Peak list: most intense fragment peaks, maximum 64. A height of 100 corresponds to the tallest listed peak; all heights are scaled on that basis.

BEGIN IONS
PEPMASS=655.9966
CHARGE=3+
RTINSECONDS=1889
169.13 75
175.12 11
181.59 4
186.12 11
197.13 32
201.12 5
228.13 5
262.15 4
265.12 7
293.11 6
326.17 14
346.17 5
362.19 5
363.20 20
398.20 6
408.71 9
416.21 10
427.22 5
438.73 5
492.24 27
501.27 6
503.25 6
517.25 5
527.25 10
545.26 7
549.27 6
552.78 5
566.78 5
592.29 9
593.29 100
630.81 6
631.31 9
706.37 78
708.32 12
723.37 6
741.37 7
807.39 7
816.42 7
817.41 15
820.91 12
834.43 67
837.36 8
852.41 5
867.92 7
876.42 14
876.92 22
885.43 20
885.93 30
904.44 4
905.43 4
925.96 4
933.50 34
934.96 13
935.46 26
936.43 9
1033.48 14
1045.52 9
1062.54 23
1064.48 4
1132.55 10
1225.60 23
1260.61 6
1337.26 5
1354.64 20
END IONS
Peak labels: 175.12 is y1, 262.15 is y2, 363.20 is y3, 492.24 is y4, 593.29 is y5, 706.37 is y6, 834.43 is y7, 933.50 is y8, 1062.54 is y9, 1225.60 is y10, 1354.64 is y11, 820.91 is y14++, 885.43 is y15++, 934.96 is y16++, 197.13 is b2, 326.17 is b3, 427.22 is b4, 741.37 is b7, 904.44 is b8, 1033.48 is b9, 517.25 is b9++, 1132.55 is b10, 566.78 is b10++, 1260.61 is b11, 630.81 is b11++, 346.17 is y3-NH3, 816.42 is y7-H2O, 817.41 is y7-NH3, 408.71 is y7-H2O++, 1045.52 is y9-NH3, 876.42 is y15-H2O++, 925.96 is y16-H2O++, 723.37 is b7-H2O, 362.19 is b7-H2O++, 169.13 is a2, 186.12 is internal GK, 228.13 is internal VQ, 265.12 is internal EY-CO, 293.11 is internal EY, 416.21 is internal ETGK, 631.31 is b11++ isotope, 876.92 is y15-H2O++ isotope, 885.93 is y15++ isotope, 905.43 is b8 isotope, 935.46 is y16++ isotope
Interpretation: PVETGKEYEVQITETSR (confidence 99%)
Modifications: none; Chemical formula: C84H136N22O32; Precursor error: -0.6 ppm; Backbone bonds with an ion: 15 of 16; Protein: Deoxyribonuclease/rho motif related TRAM protein (NVIE_026250, A0A060HK34); Residues: 19-35; Neutral mass: 1964.968 Da; Residues whose order the peaks leave open: G5-K6

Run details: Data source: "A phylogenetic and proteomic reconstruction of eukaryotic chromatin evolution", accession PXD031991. Experimental condition: organism: Acanthamoeba castellanii; extract: acid-extracted histones. Peptides were produced with trypsin as the protease. Spectra were recorded on Orbitrap Fusion Lumos using HCD fragmentation.